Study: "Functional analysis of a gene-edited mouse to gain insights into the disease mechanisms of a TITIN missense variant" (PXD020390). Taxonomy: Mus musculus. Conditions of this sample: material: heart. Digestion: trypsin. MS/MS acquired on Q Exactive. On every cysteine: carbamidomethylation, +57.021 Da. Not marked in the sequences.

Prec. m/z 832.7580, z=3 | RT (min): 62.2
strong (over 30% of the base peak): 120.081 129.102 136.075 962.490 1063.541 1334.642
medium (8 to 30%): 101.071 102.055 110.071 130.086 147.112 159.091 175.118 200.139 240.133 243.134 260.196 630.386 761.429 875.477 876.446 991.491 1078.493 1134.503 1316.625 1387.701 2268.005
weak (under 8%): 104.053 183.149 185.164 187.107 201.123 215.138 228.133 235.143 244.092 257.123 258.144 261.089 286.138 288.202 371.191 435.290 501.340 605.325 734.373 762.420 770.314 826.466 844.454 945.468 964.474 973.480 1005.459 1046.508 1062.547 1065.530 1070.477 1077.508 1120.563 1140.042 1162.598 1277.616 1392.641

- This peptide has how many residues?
  The peptide is 21 residues long.

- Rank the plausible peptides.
  EKSEFKLELDDVTSNMEQIIK (prob. 0.99)

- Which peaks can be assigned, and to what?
  * 147.112 = y1
* 260.196 = y2
* 501.340 = y4
* 630.386 = y5
* 761.429 = y6
* 875.477 = y7
* 962.490 = y8
* 1063.541 = y9
* 1162.598 = y10
* 1277.616 = y11
* 1392.641 = y12
* 258.144 = b2
* 991.491 = b8
* 1334.642 = b11
* 129.102 = y1-18
* 130.086 = y1-17
* 945.468 = y8-17
* 1046.508 = y9-17
* 240.133 = b2-18
* 844.454 = b7-18
* 973.480 = b8-18
* 1316.625 = b11-18
* 102.055 = a1
* 201.123 = int. VT
* 215.138 = int. LE-28
* 243.134 = int. LE
* 261.089 = int. ME
* 371.191 = int. EQI
* 101.071 = Imm-Q
* 104.053 = Imm-M
* 120.081 = Imm-F